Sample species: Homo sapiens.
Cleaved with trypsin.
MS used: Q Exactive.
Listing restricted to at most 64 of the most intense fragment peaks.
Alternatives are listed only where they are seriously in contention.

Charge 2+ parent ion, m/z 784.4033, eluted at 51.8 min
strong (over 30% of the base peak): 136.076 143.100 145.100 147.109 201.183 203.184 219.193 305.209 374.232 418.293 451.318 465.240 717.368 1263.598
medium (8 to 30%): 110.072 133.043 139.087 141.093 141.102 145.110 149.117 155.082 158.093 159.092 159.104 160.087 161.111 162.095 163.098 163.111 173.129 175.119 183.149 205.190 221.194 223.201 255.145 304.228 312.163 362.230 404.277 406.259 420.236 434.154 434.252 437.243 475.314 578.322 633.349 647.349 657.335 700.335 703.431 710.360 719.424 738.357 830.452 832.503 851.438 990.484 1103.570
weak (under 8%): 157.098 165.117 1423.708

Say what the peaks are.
{"717.368": "y7", "465.240": "b1", "738.357": "b3", "990.484": "y9", "1103.570": "y10", "175.119": "y1", "255.145": "y2-NH3", "830.452": "y8", "700.335": "y7-NH3", "312.163": "y3-NH3", "578.322": "b2", "710.360": "a3", "851.438": "b4", "133.043": "immonium C(cam)", "158.093": "y1-NH3"}

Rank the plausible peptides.
(itraq8)-C(cam)LC(cam)LPGFSGPR
Confidence in the match: confident

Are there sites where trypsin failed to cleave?
None were missed.

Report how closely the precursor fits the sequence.
The error is -2.1 ppm relative to the theoretical m/z of 784.4050.

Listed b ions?
b1, b2, b3 and b4.

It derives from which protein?
Basement membrane-specific heparan sulfate proteoglycan core protein (HSPG2, P98160), residues 4164 to 4174.